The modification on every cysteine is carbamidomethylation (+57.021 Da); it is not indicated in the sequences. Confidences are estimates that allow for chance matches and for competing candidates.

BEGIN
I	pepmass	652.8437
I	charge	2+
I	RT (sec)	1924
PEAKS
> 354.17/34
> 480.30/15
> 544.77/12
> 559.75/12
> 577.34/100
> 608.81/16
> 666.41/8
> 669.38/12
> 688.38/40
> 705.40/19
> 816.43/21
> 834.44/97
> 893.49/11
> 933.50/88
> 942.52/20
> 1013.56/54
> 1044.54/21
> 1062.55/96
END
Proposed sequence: EIEVEQPYGLK (very high)
Error: +5.3 ppm
Share of listed intensity explained: 76%
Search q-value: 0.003
Peaks accounted for: b3-18 = 354.17 | y5 = 577.34 | y6-17 = 688.38 | y6 = 705.40 | y7-18 = 816.43 | y7 = 834.44 | y8 = 933.50 | y9-18 = 1044.54 | y9 = 1062.55

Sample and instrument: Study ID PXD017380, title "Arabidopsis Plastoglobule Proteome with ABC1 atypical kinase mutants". Sample source (organism): Arabidopsis thaliana. Conditions of this sample: strain: Col-0; time: 2.5 weeks growth; medium: soil, 16 hour photoperiod. Enzymatic digestion was performed using trypsin. The mass spectrometer was Q Exactive.